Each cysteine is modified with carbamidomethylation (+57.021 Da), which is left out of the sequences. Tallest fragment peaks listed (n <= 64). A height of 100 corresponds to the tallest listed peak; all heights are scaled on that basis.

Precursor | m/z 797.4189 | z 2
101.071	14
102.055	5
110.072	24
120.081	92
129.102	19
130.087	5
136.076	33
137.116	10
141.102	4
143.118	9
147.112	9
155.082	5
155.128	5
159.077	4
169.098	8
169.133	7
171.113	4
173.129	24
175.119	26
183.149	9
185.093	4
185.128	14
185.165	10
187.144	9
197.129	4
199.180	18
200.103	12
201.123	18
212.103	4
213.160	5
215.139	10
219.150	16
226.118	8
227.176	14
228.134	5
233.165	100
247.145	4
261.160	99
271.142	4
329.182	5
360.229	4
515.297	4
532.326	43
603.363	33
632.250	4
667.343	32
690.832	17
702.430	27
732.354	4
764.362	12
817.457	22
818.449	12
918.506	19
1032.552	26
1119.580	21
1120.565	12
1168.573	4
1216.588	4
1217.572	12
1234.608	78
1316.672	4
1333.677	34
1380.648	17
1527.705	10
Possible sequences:
1. IFVN[Deamidated]SNTDVAPFLR	0.98
PTMs: deamidation on N4
Chemical formula: C73H112N18O22
Theoretical neutral mass: 1592.8199 Da
Error: +2.1 ppm
Matched intensity: 64%
Bonds covered: 10 of 13
Measured neutral mass: 1592.823 Da
Explained peaks:
120.081 → Imm-F
141.102 → AP-CO internal
143.118 → VA-CO internal
169.098 → AP internal
171.113 → VA internal
175.119 → y1
219.150 → FV-CO internal
233.165 → a2
247.145 → FV internal
261.160 → b2
360.229 → b3
515.297 → y4-NH3
532.326 → y4
603.363 → y5
667.343 → y12 2+
702.430 → y6
817.457 → y7
918.506 → y8
1032.552 → y9
1119.580 → y10
1216.588 → y11-H2O
1217.572 → y11-NH3
1234.608 → y11
1333.677 → y12

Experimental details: This one is from Homo sapiens. Sample details: material: formalin-fixed paraffin-embedded tumor tissue; clinical group: diffuse large B-cell lymphoma; mixed: patient tumor and super-SILAC cell line standard; extract: tryptic peptides, strong anion exchange fractionation. Digestion of the proteins employed trypsin. Fragmentation method: HCD.